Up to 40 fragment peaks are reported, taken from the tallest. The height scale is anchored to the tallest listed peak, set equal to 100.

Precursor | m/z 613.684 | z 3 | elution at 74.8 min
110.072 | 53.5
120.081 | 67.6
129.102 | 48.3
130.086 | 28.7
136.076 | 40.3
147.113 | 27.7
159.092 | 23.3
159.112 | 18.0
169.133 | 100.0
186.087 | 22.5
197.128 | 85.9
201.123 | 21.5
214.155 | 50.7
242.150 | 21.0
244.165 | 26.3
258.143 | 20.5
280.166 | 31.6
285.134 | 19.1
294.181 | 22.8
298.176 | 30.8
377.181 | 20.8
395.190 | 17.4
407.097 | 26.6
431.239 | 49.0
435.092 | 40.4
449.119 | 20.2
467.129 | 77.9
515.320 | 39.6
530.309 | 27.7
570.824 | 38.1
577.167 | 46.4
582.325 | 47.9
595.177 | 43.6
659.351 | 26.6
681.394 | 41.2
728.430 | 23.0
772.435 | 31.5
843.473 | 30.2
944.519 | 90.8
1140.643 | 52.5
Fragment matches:
- y1, 147.11
- y2, 294.18
- y3, 431.24
- y4, 530.31
- y5, 659.35
- y6, 772.44
- y7, 843.47
- y8, 944.52
- y10, 1140.64
- y10(2+), 570.82
- b2, 242.15
- y1-H2O, 129.10
- y1-NH3, 130.09
- b6-H2O, 582.33
- b7-H2O, 681.39
- a2, 214.16
- internal VP-CO, 169.13
- internal VP, 197.13
- internal SL, 201.12
- internal SLG, 258.14
- internal PVT-H2O, 280.17
- internal HF, 285.13
- internal PVT, 298.18
- H immonium, 110.07
- F immonium, 120.08
Peptide: QLTSLGVPVTALEVHFK (high)
Modified residues: none | Calculated mass: 1838.0302 Da | Bond coverage: 10 of 16 | Source protein: LD37276p (CG5995, Q9I7H8) | Protein positions: 48-64 | Species: Drosophila melanogaster | Order not fixed by the main ion series: Q1-L2, T3-V7, P8-V9

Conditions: Sample species: Drosophila melanogaster. The peptides result from digestion with trypsin. Acquired on Q Exactive with HCD.